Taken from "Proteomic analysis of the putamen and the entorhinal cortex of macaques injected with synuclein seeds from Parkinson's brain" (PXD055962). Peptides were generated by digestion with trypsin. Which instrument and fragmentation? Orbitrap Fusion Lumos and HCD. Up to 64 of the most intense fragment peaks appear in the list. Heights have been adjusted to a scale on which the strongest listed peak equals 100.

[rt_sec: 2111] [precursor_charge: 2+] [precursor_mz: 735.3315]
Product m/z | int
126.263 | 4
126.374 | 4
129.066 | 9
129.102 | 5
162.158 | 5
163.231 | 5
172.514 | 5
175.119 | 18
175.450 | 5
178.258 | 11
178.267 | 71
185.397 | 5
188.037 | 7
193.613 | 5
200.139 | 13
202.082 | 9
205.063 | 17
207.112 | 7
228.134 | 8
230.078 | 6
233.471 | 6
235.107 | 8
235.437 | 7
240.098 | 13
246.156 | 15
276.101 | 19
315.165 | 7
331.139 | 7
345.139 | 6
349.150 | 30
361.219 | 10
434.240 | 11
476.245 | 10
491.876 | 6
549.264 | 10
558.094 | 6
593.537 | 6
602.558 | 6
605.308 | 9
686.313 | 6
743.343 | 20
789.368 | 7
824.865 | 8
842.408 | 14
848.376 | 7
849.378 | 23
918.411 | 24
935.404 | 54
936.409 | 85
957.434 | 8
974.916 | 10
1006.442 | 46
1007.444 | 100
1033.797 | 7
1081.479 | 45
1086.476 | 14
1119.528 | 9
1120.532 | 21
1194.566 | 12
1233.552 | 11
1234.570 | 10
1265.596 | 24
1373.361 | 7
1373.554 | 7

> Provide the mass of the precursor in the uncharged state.
Applying (m/z − 1.00728) × 2 yields 1468.648 Da.

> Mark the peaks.
175.119 [y1 +R], 789.368 [y6], 918.411 [y7 +E], 1081.479 [y8 +Y], 1194.566 [y9 +L], 1265.596 [y10 +A], 205.063 [b2 +GM(ox)], 276.101 [b3 +A]

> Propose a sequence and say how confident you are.
GM(ox)ALYEEEQVER
Match confidence: confident
Probable co-eluting peptide: EQAGGDATENFEDVGHSTDAR, 3+, precursor 735.98. Ions: 246.156 [y2], 549.264 [y5], 743.343 [y7], 842.408 [y8], 957.434 [y9], 1086.476 [y10], 1233.552 [y11]